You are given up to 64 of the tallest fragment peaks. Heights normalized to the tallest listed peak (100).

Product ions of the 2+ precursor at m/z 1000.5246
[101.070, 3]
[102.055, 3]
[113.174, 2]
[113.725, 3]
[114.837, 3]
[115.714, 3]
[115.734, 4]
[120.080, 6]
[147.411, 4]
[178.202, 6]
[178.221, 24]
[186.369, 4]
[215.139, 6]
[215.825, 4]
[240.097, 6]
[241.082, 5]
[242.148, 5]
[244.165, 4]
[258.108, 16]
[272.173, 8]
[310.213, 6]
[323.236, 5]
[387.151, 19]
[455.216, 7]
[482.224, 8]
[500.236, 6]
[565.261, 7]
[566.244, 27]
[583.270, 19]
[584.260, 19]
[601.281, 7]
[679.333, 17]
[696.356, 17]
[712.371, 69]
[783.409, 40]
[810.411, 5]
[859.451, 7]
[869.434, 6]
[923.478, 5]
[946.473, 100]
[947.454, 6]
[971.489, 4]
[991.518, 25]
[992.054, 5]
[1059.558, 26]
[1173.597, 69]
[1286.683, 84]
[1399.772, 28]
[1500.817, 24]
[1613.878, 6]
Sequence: QEELTILNIYAPNTGAPR
Chance of being right: 0.99
PTMs: none
Chemical formula: C88H142N24O29
Precursor error: -1.4 ppm
Matched intensity: 77%
Peak identities: {"y(2)": 272.173, "y(7)": 712.371, "y(8)": 783.409, "y(9)": 946.473, "y(10)": 1059.558, "y(11)": 1173.597, "y(12)": 1286.683, "y(13)": 1399.772, "y(14)": 1500.817, "b(2)": 258.108, "b(3)": 387.151, "b(4)": 500.236, "b(5)": 601.281, "b(2)-H2O": 240.097, "b(2)-NH3": 241.082, "b(4)-H2O": 482.224, "b(5)-H2O": 583.270, "b(5)-NH3": 584.260, "b(6)-H2O": 696.356, "b(8)-H2O": 923.478, "a(1)": 101.070, "p-H2O^2": 991.518, "internal LT": 215.139, "imm(E)": 102.055}

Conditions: Experimental condition: run type: standard; material: synthetic tryptic peptide pool. Spectra were acquired by HCD fragmentation; the instrument was Orbitrap Fusion ETD. Origin: chemical peptide synthesis.